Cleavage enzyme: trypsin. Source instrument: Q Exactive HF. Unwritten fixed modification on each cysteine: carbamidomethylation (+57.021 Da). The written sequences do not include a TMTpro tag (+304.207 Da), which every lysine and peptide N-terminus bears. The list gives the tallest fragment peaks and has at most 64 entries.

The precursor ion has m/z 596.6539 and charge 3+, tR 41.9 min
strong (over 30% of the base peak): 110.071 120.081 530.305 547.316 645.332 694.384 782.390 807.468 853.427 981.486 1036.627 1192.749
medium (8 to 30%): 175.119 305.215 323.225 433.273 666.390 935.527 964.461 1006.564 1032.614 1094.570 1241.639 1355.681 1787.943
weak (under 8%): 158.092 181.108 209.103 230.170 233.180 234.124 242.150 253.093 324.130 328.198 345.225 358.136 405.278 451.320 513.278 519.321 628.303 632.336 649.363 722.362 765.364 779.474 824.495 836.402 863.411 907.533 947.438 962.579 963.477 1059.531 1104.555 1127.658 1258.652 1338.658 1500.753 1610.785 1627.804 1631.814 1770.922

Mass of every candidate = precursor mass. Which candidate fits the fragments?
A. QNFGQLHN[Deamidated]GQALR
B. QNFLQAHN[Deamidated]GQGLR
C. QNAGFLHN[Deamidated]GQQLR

The answer is B. Matched b and y ions stand at 8 for A, 19 for B and 8 for C.

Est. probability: 0.99
Peaks accounted for: {"imm H": 110.071, "imm F": 120.081, "y1-NH3": 158.092, "y1": 175.119, "internal-AH-CO": 181.108, "internal-AH": 209.103, "internal-LQ": 242.150, "internal-HN[Deamidated]": 253.093, "intact tag": 305.215, "internal-AHN[Deamidated]": 324.130, "y3-NH3": 328.198, "y3": 345.225, "internal-N[Deamidated]GQG": 358.136, "a1": 405.278, "b1": 433.273, "y5-NH3": 513.278, "a2": 519.321, "y5": 530.305, "b2": 547.316, "y6-NH3": 628.303, "y6": 645.332, "a3": 666.390, "b3": 694.384, "b10²⁺": 722.362, "y7-NH3": 765.364, "a4": 779.474, "y7": 782.390, "b4": 807.468, "y8-NH3": 836.402, "y8": 853.427, "a5": 907.533, "b5": 935.527, "y9-NH3": 964.461, "y9": 981.486, "b6": 1006.564, "y10": 1094.570, "y11": 1241.639, "b8": 1258.652, "y12-NH3": 1338.658, "y12": 1355.681, "b11": 1500.753, "prec": 1787.943}